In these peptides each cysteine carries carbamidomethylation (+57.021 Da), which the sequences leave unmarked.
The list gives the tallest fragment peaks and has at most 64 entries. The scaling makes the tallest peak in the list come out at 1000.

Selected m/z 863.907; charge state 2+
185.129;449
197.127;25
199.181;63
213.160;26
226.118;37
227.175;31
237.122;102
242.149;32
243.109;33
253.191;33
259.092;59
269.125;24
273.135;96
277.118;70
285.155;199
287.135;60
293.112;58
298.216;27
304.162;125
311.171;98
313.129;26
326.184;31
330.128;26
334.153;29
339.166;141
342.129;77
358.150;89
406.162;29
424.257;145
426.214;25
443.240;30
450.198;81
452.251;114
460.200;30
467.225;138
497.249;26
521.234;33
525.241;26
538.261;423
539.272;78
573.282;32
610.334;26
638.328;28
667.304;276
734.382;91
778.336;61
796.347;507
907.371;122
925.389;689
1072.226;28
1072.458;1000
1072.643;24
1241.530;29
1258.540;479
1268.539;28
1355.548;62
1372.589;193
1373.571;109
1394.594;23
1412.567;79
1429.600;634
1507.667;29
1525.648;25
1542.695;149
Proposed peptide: ALLGNWFEEEAYER
Confidence in the match: 99%
Calculated monoisotopic mass: 1725.7999 Da | Explained intensity: 80% | Bonds covered: 11 of 13 | From protein: Calpain-like cysteine peptidase (LMXM_31_2010, E9B2Y1) | Protein positions: 5-18 | Taxon: Leishmania mexicana | Observed mass: 1725.799 Da
Matched peaks: y8 at 1072.458, y7 at 925.389, y11 at 1429.600, y6 at 796.347, y9 at 1258.540, b2 at 185.129, y4 at 538.261, y5 at 667.304, int(LGN) at 285.155, y10 at 1372.589, y12 at 1542.695, y3 at 467.225, y2 at 304.162, y7-H2O at 907.371, b5-NH3 at 452.251, int(GNW) at 358.150, y3-NH3 at 450.198, y11-NH3 at 1412.567, int(FE) at 277.118, int(LL-CO) at 199.181, y10-NH3 at 1355.548, y6-H2O at 778.336, y2-NH3 at 287.135, int(EE) at 259.092, int(YE) at 293.112, y4-NH3 at 521.234, int(LL) at 227.175, int(WF) at 334.153, int(FEE) at 406.162, b6-NH3 at 638.328, b3 at 298.216, int(EEA) at 330.128, y12-NH3 at 1525.648

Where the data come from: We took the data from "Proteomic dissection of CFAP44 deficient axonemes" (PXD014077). The biological material was derived from Leishmania mexicana MHOM/GT/2001/U1103. Recorded for this sample: strain: MHOM/GT/2001/U1103 Cas9 T7; material: flagellar skeletons (axonemes) of promastigotes; genotype: parental (Cas9 T7); extract: detergent- and salt-insoluble flagellar skeleton fraction. The enzyme used for digestion was trypsin. Spectra were recorded on Q Exactive using HCD fragmentation.